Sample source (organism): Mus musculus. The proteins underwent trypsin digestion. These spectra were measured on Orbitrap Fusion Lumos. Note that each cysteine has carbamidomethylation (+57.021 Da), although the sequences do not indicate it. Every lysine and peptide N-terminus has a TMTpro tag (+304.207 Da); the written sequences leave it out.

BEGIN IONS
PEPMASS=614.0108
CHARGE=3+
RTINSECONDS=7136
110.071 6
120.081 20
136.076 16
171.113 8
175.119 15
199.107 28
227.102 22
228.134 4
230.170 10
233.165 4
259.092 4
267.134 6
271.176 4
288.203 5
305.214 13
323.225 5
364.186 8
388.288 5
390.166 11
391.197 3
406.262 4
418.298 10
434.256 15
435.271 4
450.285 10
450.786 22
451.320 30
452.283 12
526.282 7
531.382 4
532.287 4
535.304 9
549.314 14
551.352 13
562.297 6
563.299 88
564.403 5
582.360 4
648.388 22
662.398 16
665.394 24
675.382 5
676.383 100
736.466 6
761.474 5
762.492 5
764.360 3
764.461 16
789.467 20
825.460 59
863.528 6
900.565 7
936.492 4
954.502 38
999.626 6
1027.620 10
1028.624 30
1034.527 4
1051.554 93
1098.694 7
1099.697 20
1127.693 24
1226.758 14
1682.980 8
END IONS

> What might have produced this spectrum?
EELIPEYLNFIR (secure)

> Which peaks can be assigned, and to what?
175.12 (y1); 288.20 (y2); 435.27 (y3); 549.31 (y4); 662.40 (y5); 825.46 (y6); 954.50 (y7); 1051.55 (y8); 526.28 (y8(2+)); 434.26 (b1); 563.30 (b2); 676.38 (b3); 789.47 (b4); 271.18 (y2-NH3); 532.29 (y4-NH3); 936.49 (y7-H2O); 1034.53 (y8-NH3); 406.26 (a1); 535.30 (a2); 648.39 (a3); 761.47 (a4); 199.11 (internal PE-CO); 227.10 (internal PE); 228.13 (internal LN); 390.17 (internal PEY); 391.20 (internal YLN); 764.36 (internal PEYLNF); 120.08 (imm(F)); 136.08 (imm(Y)); 305.21 (cleaved tag)

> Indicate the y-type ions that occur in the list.
y1, y2, y3, y4, y5, y6, y7 and y8.

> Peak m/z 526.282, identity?
m/z 526.282 is identified as y8(2+), representing the last 8 residues (PEYLNFIR), charge 2+.